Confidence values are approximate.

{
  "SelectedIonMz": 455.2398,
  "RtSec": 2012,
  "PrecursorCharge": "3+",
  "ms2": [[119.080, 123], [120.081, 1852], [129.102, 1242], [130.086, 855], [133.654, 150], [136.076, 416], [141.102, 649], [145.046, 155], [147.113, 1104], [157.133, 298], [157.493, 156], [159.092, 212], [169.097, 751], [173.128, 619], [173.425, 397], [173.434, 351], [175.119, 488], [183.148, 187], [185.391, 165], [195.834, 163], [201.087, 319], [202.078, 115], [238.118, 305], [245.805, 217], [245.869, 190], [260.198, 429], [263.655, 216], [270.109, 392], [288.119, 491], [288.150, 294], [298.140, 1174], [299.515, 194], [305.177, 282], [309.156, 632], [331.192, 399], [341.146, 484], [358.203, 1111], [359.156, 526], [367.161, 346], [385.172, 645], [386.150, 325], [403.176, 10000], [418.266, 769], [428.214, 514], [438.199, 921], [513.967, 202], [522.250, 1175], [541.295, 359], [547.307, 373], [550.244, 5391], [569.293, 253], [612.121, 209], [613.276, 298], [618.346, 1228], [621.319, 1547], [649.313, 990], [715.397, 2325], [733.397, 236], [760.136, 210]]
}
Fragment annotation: 147.11: y1; 260.20: y2; 418.27: y4; 547.31: y5; 618.35: y6; 715.40: y7; 358.20: y7^2; 288.15: b2; 403.18: b3; 550.24: b4; 649.31: b5; 129.10: y1-H2O; 130.09: y1-NH3; 386.15: b3-NH3; 522.25: a4; 621.32: a5; 141.10: int(PA-CO); 169.10: int(PA); 201.09: int(AE); 270.11: int(AES-H2O); 288.12: int(AES); 298.14: int(PAE); 359.16: int(AESA); 385.17: int(PAES); 569.29: int(PAESAI); 120.08: F immonium
Sequence: RMDFVPAESAIK
Reliability: 99%
Chemical formula: C60H98N16O18S | Precursor error: +0.7 ppm | Matched intensity: 78% | Bond coverage: 9 of 11 | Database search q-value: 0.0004 | Protein: 40S ribosomal protein S17 (BVRB_4g097450, A0A0J8BAH7) | Protein positions: 81-92 | Taxon: Beta vulgaris | Observed mass: 1362.698 Da

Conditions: Salmon, beef fat and beetroot were mixed in 20% steps (21 mixtures), cooked repeatedly in ceramic vessels and the charred foodcrust was sampled after the 1st, 5th and 9th cooking and after 52 days of burial. Proteomics tested how well the recovered proteins reflect the food input. This deposit holds a few food reference runs and a foodcrust run. Foodcrust extracted in 6 M GuHCl, reduced/alkylated (TCEP/CAA), SP3 bead clean-up, trypsin digestion, C18 ZipTip desalting; nanoLC C18 on Orbitrap Fusion, positive mode DDA top12, HCD. The proteins had been digested by trypsin. Which instrument and fragmentation? Orbitrap Fusion and HCD.